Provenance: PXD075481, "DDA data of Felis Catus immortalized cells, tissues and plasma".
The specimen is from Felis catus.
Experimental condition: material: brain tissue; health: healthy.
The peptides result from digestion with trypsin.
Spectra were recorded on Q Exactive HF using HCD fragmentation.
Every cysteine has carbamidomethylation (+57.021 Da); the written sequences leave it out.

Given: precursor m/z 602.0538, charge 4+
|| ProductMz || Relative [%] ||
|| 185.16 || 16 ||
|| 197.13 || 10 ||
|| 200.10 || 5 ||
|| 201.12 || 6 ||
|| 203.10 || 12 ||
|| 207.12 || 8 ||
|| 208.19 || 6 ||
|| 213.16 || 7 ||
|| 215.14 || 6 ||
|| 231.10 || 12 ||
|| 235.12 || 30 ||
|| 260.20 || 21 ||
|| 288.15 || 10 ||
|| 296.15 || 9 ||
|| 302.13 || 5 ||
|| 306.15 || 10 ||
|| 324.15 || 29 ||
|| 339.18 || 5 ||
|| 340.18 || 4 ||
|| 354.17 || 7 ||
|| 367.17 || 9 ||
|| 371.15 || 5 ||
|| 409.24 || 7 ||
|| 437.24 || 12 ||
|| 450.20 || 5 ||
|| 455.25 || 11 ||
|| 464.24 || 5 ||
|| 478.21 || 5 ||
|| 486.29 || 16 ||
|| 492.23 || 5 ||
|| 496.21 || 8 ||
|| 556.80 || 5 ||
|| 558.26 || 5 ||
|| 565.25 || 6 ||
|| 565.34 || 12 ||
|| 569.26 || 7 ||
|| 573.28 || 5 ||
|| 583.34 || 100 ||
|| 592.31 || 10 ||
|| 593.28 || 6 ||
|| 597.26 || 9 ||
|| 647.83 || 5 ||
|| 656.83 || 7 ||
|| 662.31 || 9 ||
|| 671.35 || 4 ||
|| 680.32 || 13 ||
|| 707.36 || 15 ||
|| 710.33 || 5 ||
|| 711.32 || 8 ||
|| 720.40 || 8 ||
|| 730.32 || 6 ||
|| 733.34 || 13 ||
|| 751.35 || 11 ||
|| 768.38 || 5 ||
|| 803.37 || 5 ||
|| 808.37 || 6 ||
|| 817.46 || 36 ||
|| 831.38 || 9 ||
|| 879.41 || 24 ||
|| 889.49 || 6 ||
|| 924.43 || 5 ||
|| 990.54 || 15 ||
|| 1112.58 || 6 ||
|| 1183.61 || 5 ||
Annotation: y2 (260.20); y4 (486.29); y5 (583.34); y6 (720.40); y7 (817.46); y10 (1112.58); y10 2+ (556.80); y11 (1183.61); y11 2+ (592.31); y12 2+ (656.83); y13 2+ (707.36); b3 (306.15); b4 (492.23); b5 (593.28); b6 (680.32); b7 (751.35); b8 (879.41); y5-H2O (565.34); y12-H2O 2+ (647.83); b3-H2O (288.15); b6-H2O (662.31); b7-H2O (733.34); b7-H2O 2+ (367.17); a4 (464.24); int(LT-H2O) (197.13); int(AQ) (200.10); int(TE-CO) (203.10); int(PH-CO) (207.12); int(LT) (215.14); int(TE) (231.10); int(PH) (235.12); int(TEA) (302.13); int(PEI) (340.18); int(PPEI) (437.24); int(PHPPEI) (671.35)
Assignment: APHWTSAQLTEASAHPHPPEIK [confident, 99%]
Modified residues: none
Chemical formula: C108H161N31O32
Theoretical neutral mass: 2404.1924 Da
Precursor mass error: -2.6 ppm
Matched intensity: 67%
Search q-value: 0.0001
Measured neutral mass: 2404.186 Da